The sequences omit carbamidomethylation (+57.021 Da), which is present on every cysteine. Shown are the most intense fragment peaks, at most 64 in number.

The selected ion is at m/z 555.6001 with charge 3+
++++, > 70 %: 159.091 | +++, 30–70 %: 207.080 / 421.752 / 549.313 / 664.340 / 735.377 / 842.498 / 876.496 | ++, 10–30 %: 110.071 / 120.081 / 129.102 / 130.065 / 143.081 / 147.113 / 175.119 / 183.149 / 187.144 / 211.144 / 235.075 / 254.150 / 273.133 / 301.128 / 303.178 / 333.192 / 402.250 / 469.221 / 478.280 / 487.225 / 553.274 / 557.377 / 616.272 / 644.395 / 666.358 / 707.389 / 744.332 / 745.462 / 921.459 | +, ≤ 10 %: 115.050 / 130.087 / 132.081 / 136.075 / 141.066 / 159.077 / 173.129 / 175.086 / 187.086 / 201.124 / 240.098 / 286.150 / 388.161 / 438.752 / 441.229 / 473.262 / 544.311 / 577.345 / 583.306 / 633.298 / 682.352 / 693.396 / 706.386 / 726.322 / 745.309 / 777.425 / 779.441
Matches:
1) HYSVEQWADFVQR	confident
Explained intensity: 44% | Bond coverage: 10 of 12
Marked peaks:
* 110.071 = Imm-H
* 120.081 = Imm-F
* 136.075 = Imm-Y
* 159.091 = Imm-W
* 175.119 = y1
* 273.133 = a2
* 286.150 = y2-17
* 301.128 = b2
* 303.178 = y2
* 388.161 = b3
* 469.221 = b4-18
* 487.225 = b4
* 549.313 = y4
* 616.272 = b5
* 664.340 = y5
* 726.322 = b6-18
* 735.377 = y6
* 744.332 = b6
* 921.459 = y7

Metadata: The digestion used trypsin. MS2 spectra: HCD, acquired on Q Exactive.